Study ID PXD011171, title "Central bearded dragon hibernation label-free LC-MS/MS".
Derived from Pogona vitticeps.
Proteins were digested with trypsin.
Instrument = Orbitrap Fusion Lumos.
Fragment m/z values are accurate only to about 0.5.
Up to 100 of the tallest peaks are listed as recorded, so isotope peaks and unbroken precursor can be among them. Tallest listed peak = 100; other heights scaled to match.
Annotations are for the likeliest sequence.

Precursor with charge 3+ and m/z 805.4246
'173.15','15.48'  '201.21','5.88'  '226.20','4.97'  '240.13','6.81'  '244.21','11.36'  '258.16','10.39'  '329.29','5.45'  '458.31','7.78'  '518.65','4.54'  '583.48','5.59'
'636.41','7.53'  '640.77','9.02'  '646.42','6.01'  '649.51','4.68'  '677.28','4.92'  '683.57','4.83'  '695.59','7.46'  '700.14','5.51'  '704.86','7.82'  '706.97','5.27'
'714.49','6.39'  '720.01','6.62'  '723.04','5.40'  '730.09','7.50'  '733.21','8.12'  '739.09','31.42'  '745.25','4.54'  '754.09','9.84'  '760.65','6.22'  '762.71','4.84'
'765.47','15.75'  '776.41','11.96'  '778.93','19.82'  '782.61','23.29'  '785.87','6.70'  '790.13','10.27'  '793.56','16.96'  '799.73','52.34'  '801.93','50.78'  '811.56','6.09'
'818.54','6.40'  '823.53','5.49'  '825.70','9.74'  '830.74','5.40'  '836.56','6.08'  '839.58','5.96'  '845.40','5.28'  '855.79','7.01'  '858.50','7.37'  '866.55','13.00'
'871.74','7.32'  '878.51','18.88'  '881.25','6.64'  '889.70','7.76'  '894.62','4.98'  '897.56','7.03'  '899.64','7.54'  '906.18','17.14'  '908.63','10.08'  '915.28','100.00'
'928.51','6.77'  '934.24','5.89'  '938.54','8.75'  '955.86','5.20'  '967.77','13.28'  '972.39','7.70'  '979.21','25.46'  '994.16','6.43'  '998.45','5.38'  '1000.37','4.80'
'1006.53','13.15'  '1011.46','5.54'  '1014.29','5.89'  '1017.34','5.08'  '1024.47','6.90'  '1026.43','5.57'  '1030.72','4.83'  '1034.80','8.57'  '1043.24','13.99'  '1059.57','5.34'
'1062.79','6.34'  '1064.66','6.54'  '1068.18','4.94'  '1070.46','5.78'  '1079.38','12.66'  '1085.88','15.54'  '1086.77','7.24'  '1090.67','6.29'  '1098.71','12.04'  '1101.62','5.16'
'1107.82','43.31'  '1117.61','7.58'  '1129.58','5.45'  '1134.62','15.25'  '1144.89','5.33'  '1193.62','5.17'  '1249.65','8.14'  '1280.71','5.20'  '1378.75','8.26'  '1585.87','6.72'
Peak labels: a2 = 173.15, b2 = 201.21, y2-H2O = 226.20, b3-H2O = 240.13, y2 = 244.21, b3 = 258.16, b4 = 329.29, b5 = 458.31, b11^2+ = 583.48, y6 = 636.41, b12^2+ = 640.77, b13^2+ = 704.86, y20^3+ = 739.09, y13^2+ = 754.09, y7 = 765.47, y21^3+ = 776.41, parent-H2O^3+ = 799.73, b15^2+ = 825.70, y15^2+ = 866.55, y8 = 878.51, y16-H2O^2+ = 906.18, b9 = 908.63, y16^2+ = 915.28, y17^2+ = 979.21, y9 = 1006.53, b18^2+ = 1014.29, y18-H2O^2+ = 1034.80, y19^2+ = 1079.38, b20^2+ = 1085.88, y20-H2O^2+ = 1098.71, y20^2+ = 1107.82, y10-NH3 = 1117.61, y10 = 1134.62, y11 = 1249.65, b12 = 1280.71, y12 = 1378.75
Assignment: SLGAEKPPKKEDQQLEFTGSPK, 99%
Calculated monoisotopic mass: 2413.2489 Da | Mass error: +1.3 ppm | Explained intensity: 54% | Backbone bonds with an ion: 17 of 21 | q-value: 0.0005 | Source protein: Stromal membrane-associated protein 1 isoform X1 (SMAP1, A0ABM5GEU1) | Residues: 186-207 | Protein's organism: Pogona vitticeps | Precursor neutral mass: 2413.252 Da | Residues the ladder does not order: P8-K9, F17-T18, G19-S20, P21-K22